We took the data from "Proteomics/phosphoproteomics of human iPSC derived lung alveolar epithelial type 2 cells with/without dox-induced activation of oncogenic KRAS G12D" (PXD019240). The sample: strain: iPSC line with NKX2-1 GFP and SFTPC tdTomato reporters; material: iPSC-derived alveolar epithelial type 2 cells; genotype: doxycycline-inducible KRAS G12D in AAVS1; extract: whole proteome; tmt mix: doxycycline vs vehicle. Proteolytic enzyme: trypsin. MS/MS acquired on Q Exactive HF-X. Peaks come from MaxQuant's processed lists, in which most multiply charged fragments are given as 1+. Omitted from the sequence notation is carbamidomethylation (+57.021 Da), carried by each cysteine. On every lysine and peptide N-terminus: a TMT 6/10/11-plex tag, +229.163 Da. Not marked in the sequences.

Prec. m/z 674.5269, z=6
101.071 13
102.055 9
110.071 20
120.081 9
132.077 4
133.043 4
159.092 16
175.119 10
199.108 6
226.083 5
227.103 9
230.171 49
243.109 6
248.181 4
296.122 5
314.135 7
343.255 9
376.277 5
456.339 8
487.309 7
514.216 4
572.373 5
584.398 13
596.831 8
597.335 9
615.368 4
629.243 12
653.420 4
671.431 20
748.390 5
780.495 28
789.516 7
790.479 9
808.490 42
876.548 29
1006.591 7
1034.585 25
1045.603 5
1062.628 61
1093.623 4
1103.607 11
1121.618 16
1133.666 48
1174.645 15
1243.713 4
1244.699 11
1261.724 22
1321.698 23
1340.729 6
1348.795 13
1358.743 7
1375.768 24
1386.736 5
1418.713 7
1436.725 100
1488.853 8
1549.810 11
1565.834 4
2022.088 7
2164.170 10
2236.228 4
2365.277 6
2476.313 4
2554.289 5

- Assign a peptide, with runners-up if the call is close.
  LIQSHPESAEDLQEKCTELNQAWSSLGKR
ID confidence: 99%
Next best: none in contention

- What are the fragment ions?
  b11 1436.725
y7 1062.628
intact tag 230.171
y8 1133.666
b5 808.490
y6 876.548
a5 780.495
b7 1034.585
y10 1375.768
b10 1321.698
y9 1261.724
imm(H) 110.071
b4 671.431
imm(W) 159.092
b8 1121.618
b9-H2O 1174.645
imm(Q) 101.071
b3 584.398
int. PESAED 629.243
b8-H2O 1103.607
b12 1549.810
y9-NH3 1244.699
y1 175.119
b15 2164.170
b9(2+) 13C 597.335
int. PE 227.103
b5-H2O 790.479
b1 343.255
imm(E) 102.055
b2 456.339
y11 1488.853
b9(2+) 596.831
a7 1006.591
y10-NH3 1358.743
y5 789.516
int. EK 487.309
b11-H2O 1418.713
int. PES 314.135
y16 2365.277
int. NQ 243.109
int. PE-CO 199.108
y3-NH3 572.373
int. EKCT 748.390
y7-NH3 1045.603
b18 2554.289
imm(C(cam)) 133.043
y15 2236.228
int. QEK 615.368
int. PESAE 514.216
b4-H2O 653.420
y9-H2O 1243.713
y17-NH3 2476.313
a8 1093.623

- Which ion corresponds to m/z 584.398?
  The signal at m/z 584.398 is annotated b3: the first 3 residues (LIQ), charge 1+.

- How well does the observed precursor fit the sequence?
  The mass error is -0.5 ppm, as the calculated m/z is 674.5272.

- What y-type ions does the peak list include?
  y1, y5, y6, y7, y8, y9, y10, y11, y15 and y16.